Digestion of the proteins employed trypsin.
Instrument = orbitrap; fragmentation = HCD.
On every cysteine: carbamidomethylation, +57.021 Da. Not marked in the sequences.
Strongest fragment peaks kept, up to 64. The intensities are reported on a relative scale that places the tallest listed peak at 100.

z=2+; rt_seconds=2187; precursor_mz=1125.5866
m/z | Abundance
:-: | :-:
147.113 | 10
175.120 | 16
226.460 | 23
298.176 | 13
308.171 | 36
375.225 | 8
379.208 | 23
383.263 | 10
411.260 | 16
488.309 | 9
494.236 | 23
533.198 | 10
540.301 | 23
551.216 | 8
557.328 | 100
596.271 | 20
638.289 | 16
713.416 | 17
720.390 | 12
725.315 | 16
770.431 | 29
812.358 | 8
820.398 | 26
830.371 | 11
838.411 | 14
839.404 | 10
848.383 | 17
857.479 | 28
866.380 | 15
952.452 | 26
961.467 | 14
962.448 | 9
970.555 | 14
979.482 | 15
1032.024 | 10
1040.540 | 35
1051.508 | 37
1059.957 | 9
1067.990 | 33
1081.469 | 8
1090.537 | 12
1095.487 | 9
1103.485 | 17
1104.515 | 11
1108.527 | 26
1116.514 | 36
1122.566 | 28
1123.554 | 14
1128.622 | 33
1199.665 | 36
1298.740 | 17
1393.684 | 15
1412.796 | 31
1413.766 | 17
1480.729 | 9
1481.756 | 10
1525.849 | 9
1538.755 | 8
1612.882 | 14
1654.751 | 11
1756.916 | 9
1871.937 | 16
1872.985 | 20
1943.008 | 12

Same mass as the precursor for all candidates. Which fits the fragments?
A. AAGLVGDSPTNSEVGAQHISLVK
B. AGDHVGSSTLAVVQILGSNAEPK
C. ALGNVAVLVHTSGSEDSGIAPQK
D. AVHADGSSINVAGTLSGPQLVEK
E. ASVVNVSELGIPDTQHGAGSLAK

Option D. Matches (b and y ions) = 1 for A, 4 for B, 1 for C, 28 for D and 1 for E.

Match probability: 0.99
Assignments:
  1051.508 b11
  308.171 b3
  1199.665 y12
  1040.540 y21²⁺
  1128.622 y11
  1412.796 y14
  770.431 y7
  1122.566 b12
  857.479 y8
  952.452 b10
  820.398 b9-H2O
  379.208 b4
  494.236 b5
  1298.740 y13
  713.416 y6
  638.289 b7
  1871.937 y19
  725.315 b8
  1393.684 b15
  838.411 b9
  970.555 y9
  1612.882 y16
  1943.008 y20
  147.113 y1
  1032.024 y21-NH3²⁺
  1480.729 b16
  1756.916 y18
  1525.849 y15
  488.309 y4
  375.225 y3